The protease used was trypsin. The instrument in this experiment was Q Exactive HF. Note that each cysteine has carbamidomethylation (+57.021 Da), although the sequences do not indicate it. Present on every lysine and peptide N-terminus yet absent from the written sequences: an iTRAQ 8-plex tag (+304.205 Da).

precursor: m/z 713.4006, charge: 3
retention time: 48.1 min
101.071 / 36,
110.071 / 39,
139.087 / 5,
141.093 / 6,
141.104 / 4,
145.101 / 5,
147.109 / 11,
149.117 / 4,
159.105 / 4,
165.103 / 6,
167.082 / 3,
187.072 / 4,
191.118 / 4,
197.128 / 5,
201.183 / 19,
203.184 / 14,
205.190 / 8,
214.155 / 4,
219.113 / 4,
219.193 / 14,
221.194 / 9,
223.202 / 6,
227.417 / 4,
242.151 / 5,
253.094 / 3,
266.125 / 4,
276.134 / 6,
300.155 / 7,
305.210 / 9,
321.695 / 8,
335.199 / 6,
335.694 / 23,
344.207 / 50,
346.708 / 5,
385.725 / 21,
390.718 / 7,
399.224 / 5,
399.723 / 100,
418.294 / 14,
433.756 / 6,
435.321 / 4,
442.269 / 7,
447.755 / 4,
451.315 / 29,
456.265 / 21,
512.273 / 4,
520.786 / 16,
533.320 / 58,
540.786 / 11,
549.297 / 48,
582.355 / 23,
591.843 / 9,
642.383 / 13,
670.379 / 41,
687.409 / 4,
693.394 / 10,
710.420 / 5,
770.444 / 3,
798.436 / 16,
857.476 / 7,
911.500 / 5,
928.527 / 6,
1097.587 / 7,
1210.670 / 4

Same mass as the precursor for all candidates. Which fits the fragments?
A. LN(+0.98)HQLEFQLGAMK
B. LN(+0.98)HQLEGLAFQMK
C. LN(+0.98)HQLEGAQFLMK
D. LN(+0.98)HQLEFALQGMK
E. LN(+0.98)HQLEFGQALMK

Choose B, LN(+0.98)HQLEGLAFQMK. Series b and y, matched ions: 11 for A, 16 for B, 12 for C, 10 for D and 10 for E.

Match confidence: 0.99
What each peak is: {"y1 +K": 451.315, "y2 +M": 582.355, "y3 +Q": 710.420, "y4 +F": 857.476, "y5 +A": 928.527, "b1 +L": 418.294, "b2 +N(+0.98)": 533.320, "b3 +H": 670.379, "b3²⁺": 335.694, "b4 +Q": 798.436, "b4²⁺": 399.723, "b5²⁺ +L": 456.265, "b6²⁺ +E": 520.786, "b7 +G": 1097.587, "b7²⁺": 549.297, "b8 +L": 1210.670, "y3-NH3": 693.394, "y5-NH3": 911.500, "b4-H2O²⁺": 390.718, "b5-NH3²⁺": 447.755, "b6-NH3²⁺": 512.273, "b7-NH3²⁺": 540.786, "a3": 642.383, "a4": 770.444, "EG internal": 187.072, "AF-CO internal": 191.118, "QL-CO internal": 214.155, "AF internal": 219.113, "QL internal": 242.151, "N(+0.98)H internal": 253.094, "HQ internal": 266.125, "FQ internal": 276.134, "LEG internal": 300.155, "imm. Q": 101.071, "imm. H": 110.071, "cleaved tag": 305.210}